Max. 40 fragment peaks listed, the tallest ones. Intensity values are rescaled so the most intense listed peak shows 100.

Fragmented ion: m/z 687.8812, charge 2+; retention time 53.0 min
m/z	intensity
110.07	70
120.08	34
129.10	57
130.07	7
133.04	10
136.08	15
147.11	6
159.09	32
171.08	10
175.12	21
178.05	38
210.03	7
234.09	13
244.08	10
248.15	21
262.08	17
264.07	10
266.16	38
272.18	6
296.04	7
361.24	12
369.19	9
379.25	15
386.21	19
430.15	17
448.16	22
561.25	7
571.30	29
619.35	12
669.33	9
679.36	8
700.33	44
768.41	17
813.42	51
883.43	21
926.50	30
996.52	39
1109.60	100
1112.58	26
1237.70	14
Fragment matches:
y(1): 175.12
y(5): 669.33
y(6): 768.41
y(7): 883.43
y(8): 996.52
y(9): 1109.60
y(10): 1237.70
y(10)^2: 619.35
b(2): 266.16
b(3): 379.25
b(2)-H2O: 248.15
b(3)-H2O: 361.24
parent-NH3^2: 679.36
imm H: 110.07
imm Y: 136.08
Possible sequences:
  HKLIDVISMYR (99%)
Modifications: none
Monoisotopic mass: 1373.7489 Da
Bonds covered: 7 of 10
Protein match: Apolipoprotein B-100 (APOB, P04114)
Species: Homo sapiens
Neutral mass: 1373.748 Da
Stretches of unproven order: I7-Y10

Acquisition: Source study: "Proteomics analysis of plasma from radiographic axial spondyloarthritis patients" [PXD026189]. The sample was sourced from Homo sapiens. The sample: material: depleted plasma; time: baseline; treatment: none (pre-treatment); clinical group: axial spondyloarthritis, responder. The digest was prepared with trypsin. Mass spectrometer used: Q Exactive HF.